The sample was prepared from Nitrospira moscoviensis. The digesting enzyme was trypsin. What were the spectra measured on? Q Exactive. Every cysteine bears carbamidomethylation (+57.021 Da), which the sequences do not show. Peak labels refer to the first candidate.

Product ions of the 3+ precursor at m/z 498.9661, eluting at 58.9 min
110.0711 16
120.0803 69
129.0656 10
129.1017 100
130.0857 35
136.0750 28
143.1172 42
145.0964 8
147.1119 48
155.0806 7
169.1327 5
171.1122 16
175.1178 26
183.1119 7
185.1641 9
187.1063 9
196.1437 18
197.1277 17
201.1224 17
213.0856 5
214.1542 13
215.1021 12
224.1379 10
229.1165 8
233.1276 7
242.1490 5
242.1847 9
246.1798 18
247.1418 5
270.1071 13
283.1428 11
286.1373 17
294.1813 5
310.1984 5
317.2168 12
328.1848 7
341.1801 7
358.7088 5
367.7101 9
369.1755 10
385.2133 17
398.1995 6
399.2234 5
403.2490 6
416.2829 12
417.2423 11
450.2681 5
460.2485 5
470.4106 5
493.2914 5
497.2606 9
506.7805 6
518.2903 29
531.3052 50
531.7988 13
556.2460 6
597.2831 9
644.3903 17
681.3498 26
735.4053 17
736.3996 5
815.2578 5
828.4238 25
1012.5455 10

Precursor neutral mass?
It is 1493.876 Da, since (m/z − 1.00728) × 3 gives that value.

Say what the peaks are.
129.1017 y1-18, 531.3052 y5, 147.1119 y1, 130.0857 y1-17, 246.1798 y2, 735.4053 b7-17, 286.1373 int. DVA, 644.3903 y6, 531.7988 b10-17(2+), 270.1071 int. PGD, 214.1542 a2, 416.2829 y4, 317.2168 y3, 417.2423 b8-18(2+), 1012.5455 y10, 369.1755 int. PGDV, 224.1379 b2-18, 597.2831 int. PGDVID, 367.7101 b7-18(2+), 328.1848 int. DVI, 506.7805 y10(2+), 398.1995 int. KPGD, 493.2914 precursor-17(3+), 399.2234 int. IDVA, 242.1490 b2, 310.1984 b6-18(2+)

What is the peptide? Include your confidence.
1. QILKPGDVIDVAVK 99%

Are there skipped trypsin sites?
No.